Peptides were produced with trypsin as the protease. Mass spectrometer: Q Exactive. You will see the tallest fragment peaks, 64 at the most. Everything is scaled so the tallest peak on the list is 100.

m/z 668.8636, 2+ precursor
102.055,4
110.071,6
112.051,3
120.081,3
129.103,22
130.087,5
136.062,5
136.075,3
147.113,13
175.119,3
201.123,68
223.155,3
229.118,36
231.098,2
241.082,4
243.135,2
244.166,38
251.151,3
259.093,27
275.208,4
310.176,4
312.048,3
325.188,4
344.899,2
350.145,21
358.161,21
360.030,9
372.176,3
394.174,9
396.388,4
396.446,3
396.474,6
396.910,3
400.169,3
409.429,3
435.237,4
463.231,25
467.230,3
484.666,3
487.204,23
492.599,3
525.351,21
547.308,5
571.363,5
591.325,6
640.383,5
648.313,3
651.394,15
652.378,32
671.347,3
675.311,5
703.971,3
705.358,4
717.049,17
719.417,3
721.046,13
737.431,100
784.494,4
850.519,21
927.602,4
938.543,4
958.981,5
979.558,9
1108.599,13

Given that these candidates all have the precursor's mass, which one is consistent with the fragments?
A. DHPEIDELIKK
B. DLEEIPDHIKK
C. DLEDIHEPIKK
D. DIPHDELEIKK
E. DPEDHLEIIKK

DLEEIPDHIKK, option B.

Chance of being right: 0.90
Fragment annotation:
m/z 102.055: imm. E
m/z 110.071: imm. H
m/z 129.103: y1-H2O
m/z 130.087: y1-NH3
m/z 147.113: y1
m/z 201.123: a2
m/z 223.155: internal HI-CO
m/z 229.118: b2
m/z 231.098: internal EE-CO
m/z 241.082: internal EE-H2O
m/z 243.135: internal LE
m/z 251.151: internal HI
m/z 259.093: internal EE
m/z 275.208: y2
m/z 350.145: internal PDH
m/z 358.161: b3
m/z 372.176: internal LEE
m/z 463.231: internal IPDH
m/z 487.204: b4
m/z 525.351: y4
m/z 591.325: internal PDHIK
m/z 640.383: y5
m/z 719.417: y6-H2O
m/z 737.431: y6
m/z 850.519: y7
m/z 979.558: y8
m/z 1108.599: y9